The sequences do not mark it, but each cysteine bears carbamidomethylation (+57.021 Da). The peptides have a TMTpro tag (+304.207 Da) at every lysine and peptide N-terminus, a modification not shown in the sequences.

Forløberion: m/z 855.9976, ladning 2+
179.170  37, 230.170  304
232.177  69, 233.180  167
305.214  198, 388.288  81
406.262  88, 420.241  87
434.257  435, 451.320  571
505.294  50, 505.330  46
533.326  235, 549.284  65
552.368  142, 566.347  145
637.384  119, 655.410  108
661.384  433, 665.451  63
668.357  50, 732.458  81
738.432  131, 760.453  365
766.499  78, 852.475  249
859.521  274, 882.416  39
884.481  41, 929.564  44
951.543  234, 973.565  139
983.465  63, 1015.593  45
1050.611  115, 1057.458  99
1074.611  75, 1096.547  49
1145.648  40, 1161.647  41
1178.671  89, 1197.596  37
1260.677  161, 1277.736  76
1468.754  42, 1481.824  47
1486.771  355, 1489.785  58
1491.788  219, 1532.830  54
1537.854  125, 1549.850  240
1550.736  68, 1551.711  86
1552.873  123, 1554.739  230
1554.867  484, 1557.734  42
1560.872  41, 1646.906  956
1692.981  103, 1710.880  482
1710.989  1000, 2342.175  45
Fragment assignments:
451.32,y(1)
566.35,y(2)
637.38,y(3)
738.43,y(4)
852.48,y(5)
951.54,y(6)
1050.61,y(7)
1178.67,y(8)
1277.74,y(9)
434.26,b(1)
533.33,b(2)
661.38,b(3)
760.45,b(4)
859.52,b(5)
973.57,b(6)
1074.61,b(7)
1145.65,b(8)
1260.68,b(9)
1161.65,y(8)-NH3
406.26,a(1)
505.33,a(2)
732.46,a(4)
1710.99,precursor
305.21,whole tag
Plausible peptides:
#1 EVQVVNTADK | 99%
Modifications: only the fixed ones; Molecular formula: C62[13C]14H129N15[15N]4O24; Theoretical neutral mass: 1709.9809 Da; Share of listed intensity explained: 49%; Backbone bonds with an ion: 9 of 9; Source protein: Ryanodine receptor 2 (RYR2, A0A9F5IKN2); Species: Python bivittatus

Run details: The origin of the sample is Python bivittatus. The sample was digested using trypsin. The spectra were recorded on Q Exactive HF-X. Fragment m/z values are singly charged equivalents where a charge could be assigned, and as recorded otherwise.